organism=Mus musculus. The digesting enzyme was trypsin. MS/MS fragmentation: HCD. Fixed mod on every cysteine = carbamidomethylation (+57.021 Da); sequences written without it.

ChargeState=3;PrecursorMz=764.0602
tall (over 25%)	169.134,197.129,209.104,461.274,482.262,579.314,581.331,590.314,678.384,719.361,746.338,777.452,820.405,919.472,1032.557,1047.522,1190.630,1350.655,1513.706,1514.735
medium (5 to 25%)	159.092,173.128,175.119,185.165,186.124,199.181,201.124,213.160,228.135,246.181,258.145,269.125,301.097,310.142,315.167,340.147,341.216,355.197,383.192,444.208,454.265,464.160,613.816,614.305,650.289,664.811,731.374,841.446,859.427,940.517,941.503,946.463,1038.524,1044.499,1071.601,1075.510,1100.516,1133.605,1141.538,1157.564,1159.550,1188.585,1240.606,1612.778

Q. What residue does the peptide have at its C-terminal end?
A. The residue is lysine (K).

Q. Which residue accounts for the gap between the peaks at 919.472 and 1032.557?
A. Taking the difference yields 113.085, in agreement with leucine or isoleucine (L/I), residue mass 113.084.

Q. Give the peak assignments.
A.
461.274	y4
590.314	y5 +E
719.361	y6 +E
820.405	y7 +T
919.472	y8 +V
1032.557	y9 +I
1133.605	y10 +T
1190.630	y11 +G
1350.655	y12 +C
1513.706	y13 +Y
1612.778	y14 +V
1047.522	y19++
197.129	b2 +VP
579.314	b6
678.384	b7 +V
777.452	b8 +V
940.517	b9 +Y
1157.564	b11 +CG
258.145	y2-H2O
1038.524	y19-H2O++
1240.606	b12-H2O
169.134	a2
173.128	internal VT-CO
185.165	internal LV-CO
186.124	internal GK
201.124	internal VT
213.160	internal LV
310.142	internal PPN[+0.9840]
315.167	internal EGK
383.192	internal PN[+0.9840]GL
444.208	internal EEGK
482.262	internal PN[+0.9840]GLV
581.331	internal PN[+0.9840]GLVV

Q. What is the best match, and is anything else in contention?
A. VPPN[+0.9840]GLVVYCGTIVTEEGKEK
Probability correct: 95%

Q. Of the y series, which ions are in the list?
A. y4, y5, y6, y7, y8, y9, y10, y11, y12, y13, y14 and y19.

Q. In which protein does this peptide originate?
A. Eukaryotic peptide chain release factor subunit 1 (Etf1, Q8BWY3), residues 88 to 108.